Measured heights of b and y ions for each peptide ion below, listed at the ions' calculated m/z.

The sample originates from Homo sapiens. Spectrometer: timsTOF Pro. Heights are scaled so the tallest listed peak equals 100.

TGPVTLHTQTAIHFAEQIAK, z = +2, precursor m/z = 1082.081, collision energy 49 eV
659.3723:82 (y6);
706.3882:42 (b7);
807.4359:74 (b8);
943.4996:62 (y8);
1036.5422:88 (b10);
1107.5793:10 (b11);
1220.6633:100 (b12);
1357.7223:24 (b13);
1457.7747:68 (y13);
1594.8336:55 (y14)

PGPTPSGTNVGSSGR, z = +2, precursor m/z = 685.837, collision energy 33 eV
353.1819:19 (b4);
463.2259:11 (y5);
562.2944:21 (y6);
676.3373:16 (y7);
695.3359:39 (b8);
777.3849:17 (y8);
834.4064:43 (y9);
908.4472:15 (b10);
921.4385:22 (y10);
1018.4912:100 (y11);
1052.5007:18 (b12);
1119.5389:17 (y12);
1216.5917:24 (y13);
1273.6132:25 (y14)

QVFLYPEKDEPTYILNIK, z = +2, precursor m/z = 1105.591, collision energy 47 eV
375.2027:100 (b3);
487.3239:52 (y4);
488.2867:96 (b4);
600.4079:66 (y5);
651.3501:57 (b5);
961.5717:43 (y8);
1120.5674:88 (b9)

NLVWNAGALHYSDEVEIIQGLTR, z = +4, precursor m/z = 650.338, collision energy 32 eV
327.2027:52 (b3);
446.2722:33 (y4);
574.3307:100 (y5);
687.4148:61 (y6);
929.5414:44 (y8);
986.5104:55 (y18²⁺)